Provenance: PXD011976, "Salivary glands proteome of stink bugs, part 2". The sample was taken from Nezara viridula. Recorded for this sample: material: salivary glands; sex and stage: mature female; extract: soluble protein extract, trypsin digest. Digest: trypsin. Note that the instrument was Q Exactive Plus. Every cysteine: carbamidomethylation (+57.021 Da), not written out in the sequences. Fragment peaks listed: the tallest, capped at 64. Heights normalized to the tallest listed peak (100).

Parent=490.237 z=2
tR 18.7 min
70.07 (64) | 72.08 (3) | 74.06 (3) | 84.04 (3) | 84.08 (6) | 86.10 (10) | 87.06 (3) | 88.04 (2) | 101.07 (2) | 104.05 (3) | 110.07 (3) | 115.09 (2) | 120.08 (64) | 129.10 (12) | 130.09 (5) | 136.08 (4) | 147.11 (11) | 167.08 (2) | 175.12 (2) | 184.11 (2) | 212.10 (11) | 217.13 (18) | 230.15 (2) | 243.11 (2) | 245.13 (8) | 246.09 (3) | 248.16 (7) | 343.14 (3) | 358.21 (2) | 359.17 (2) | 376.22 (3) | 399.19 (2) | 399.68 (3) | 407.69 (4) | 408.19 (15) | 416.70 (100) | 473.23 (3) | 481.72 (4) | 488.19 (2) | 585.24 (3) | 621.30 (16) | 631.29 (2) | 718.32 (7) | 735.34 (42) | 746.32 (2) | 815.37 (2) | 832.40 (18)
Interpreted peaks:
y7²⁺: 416.70
P immonium: 70.07
F immonium: 120.08
y6: 735.34
y7: 832.40
a2: 217.13
y5: 621.30
y7-NH3²⁺: 408.19
y1-H2O: 129.10
internal-PN: 212.10
y1: 147.11
b2: 245.13
y6-NH3: 718.32
y2: 248.16
K-NH3 immonium: 84.08
y1-NH3: 130.09
p-NH3²⁺: 481.72
y7-H2O²⁺: 407.69
M immonium: 104.05
T immonium: 74.06
Q-NH3 immonium: 84.04
y3: 376.22
y4-NH3: 473.23
internal-PNMNQ: 585.24
N immonium: 87.06
internal-PNM: 343.14
internal-NM: 246.09
internal-PN-CO: 184.11
b3: 359.17
Q immonium: 101.07
internal-NMNQ: 488.19
y3-H2O: 358.21
internal-NQ: 243.11
y2-H2O: 230.15
Proposed sequence: FPNMNQTK
Posterior probability: 99%
PTMs: none | Molecular formula: C42H66N12O13S | Theoretical neutral mass: 978.4593 Da | Share of listed intensity explained: 92% | Bond coverage: 6 of 7 | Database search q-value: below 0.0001 | Source protein: Cytochrome c oxidase subunit (NEZAVI_LOCUS7922, A0A9P0MM00) | Organism: Nezara viridula